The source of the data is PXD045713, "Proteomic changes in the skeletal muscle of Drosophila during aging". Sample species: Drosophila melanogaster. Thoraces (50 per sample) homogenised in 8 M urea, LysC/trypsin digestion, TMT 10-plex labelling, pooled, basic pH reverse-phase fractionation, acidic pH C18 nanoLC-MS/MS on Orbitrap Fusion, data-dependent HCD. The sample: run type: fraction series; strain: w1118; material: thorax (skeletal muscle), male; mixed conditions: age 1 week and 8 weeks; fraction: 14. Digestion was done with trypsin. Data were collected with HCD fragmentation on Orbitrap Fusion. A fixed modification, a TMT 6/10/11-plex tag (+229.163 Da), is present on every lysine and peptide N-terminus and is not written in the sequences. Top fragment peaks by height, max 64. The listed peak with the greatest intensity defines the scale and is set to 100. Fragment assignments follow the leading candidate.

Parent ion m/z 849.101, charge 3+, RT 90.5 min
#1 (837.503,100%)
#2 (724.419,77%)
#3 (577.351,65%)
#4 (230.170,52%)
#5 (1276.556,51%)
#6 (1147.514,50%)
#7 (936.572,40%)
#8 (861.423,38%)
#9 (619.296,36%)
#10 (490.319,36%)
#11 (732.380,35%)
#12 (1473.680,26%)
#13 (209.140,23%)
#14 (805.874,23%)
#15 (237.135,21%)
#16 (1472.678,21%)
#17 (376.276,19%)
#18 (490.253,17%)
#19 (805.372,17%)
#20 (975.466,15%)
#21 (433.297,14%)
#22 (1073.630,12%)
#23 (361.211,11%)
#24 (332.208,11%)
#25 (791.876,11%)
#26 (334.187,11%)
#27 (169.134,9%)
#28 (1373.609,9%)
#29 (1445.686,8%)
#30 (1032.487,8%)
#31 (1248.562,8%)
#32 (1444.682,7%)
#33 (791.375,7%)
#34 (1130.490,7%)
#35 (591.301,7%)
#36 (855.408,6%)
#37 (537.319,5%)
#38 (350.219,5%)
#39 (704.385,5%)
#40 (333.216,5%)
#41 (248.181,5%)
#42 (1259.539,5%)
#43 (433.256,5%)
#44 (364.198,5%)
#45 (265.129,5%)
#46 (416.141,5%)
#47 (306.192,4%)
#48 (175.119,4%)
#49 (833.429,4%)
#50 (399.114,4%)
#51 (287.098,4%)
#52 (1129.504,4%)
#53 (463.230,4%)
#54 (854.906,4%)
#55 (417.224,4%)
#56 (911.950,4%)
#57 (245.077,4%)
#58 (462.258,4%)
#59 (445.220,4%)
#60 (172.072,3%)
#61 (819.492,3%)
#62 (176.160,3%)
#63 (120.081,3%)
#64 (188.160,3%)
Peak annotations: 376.276 (y1) | 433.297 (y2) | 490.319 (y3) | 577.351 (y4) | 724.419 (y5) | 837.503 (y6) | 936.572 (y7) | 1073.630 (y8) | 537.319 (y8 2+) | 361.211 (b1) | 490.253 (b2) | 619.296 (b3) | 732.380 (b4) | 861.423 (b5) | 975.466 (b6) | 1032.487 (b7) | 1147.514 (b8) | 1276.556 (b9) | 1373.609 (b10) | 1472.678 (b11) | 805.372 (b12 2+) | 854.906 (b13 2+) | 819.492 (y6-H2O) | 1129.504 (b8-H2O) | 1130.490 (b8-NH3) | 1259.539 (b9-NH3) | 333.216 (a1) | 462.258 (a2) | 591.301 (a3) | 704.385 (a4) | 833.429 (a5) | 1248.562 (a9) | 1444.682 (a11) | 172.072 (int NG) | 209.140 (int VH-CO) | 237.135 (int VH) | 245.077 (int DE) | 287.098 (int NGD) | 334.187 (int PVH) | 350.219 (int HVL) | 416.141 (int ENGD) | 433.256 (int PVHV) | 463.230 (int EPVH) | 120.081 (immonium F) | 230.170 (tag ion) | 805.874 (b12 2+ 13C) | 855.408 (b13 2+ 13C) | 1445.686 (a11 13C) | 1473.680 (b11 13C)
Sequences that fit:
#1 MEELENGDEPVHVLFSGGK: very likely, 90%
PTMs: only the fixed ones
Elemental formula: C106[13C]8H179N25[15N]2O36S
Share of listed intensity explained: 92%
Cleavages seen: 18 of 18
Taxon: Drosophila melanogaster
Measured neutral mass: 2544.281 Da
Residues the ladder does not order: none